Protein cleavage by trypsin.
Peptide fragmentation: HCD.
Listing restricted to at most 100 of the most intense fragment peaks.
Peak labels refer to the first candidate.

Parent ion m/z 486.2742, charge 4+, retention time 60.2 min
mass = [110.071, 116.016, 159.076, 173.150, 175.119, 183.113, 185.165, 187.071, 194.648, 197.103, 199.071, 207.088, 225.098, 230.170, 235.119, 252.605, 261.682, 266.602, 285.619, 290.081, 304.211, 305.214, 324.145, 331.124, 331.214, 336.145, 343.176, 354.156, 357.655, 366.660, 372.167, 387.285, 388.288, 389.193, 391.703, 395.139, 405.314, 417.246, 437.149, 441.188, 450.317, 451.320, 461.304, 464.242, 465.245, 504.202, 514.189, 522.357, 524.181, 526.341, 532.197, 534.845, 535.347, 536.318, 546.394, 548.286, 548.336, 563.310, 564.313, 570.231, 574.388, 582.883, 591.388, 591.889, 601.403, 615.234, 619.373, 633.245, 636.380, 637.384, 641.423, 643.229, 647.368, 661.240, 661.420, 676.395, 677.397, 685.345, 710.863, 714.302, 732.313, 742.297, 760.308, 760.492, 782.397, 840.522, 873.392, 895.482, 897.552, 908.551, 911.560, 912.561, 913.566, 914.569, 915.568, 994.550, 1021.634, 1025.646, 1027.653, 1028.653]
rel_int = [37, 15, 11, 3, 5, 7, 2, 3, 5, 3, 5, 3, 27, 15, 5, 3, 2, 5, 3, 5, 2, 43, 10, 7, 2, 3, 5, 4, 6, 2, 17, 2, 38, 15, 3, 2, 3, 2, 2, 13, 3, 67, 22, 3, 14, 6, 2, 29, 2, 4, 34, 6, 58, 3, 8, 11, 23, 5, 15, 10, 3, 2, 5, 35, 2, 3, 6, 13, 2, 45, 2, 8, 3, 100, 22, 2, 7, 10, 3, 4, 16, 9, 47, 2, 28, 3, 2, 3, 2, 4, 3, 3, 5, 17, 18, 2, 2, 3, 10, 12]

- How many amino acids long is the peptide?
  The peptide is 11 residues long.

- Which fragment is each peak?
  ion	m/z
H immonium	110.071
int(DA-CO)	159.076
int(DA)	187.071
a2	197.103
b2-H2O	207.088
b2	225.098
y2^2	261.682
b4^2	266.602
int(C[Carbamidomethyl]E)	290.081
whole tag	305.214
b5^2	331.124
b3-H2O	354.156
b3	372.167
int(SFC[Carbamidomethyl])	395.139
int(FC[Carbamidomethyl]E)	437.149
y1	451.320
a4	504.202
b4-H2O	514.189
y2	522.357
int(SFC[Carbamidomethyl]E)	524.181
y4-H2O^2	526.341
b4	532.197
y4^2	535.347
int(LK[TMTpro])	546.394
int(K[TMTpro]D)	548.336
y5-H2O^2	582.883
y5^2	591.889
y3-H2O	619.373
a5	633.245
y3	637.384
y6^2	641.423
b5-H2O	643.229
b5	661.240
int(LK[TMTpro]D)	661.420
b9^2	710.863
a6	732.313
b6-H2O	742.297
b6	760.308
int(VLK[TMTpro]D)	760.492
b7	873.392

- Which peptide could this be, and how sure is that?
  HSFC[Carbamidomethyl]EVLK[TMTpro]DAK[TMTpro]
Match confidence: near certain
Also possible: nothing close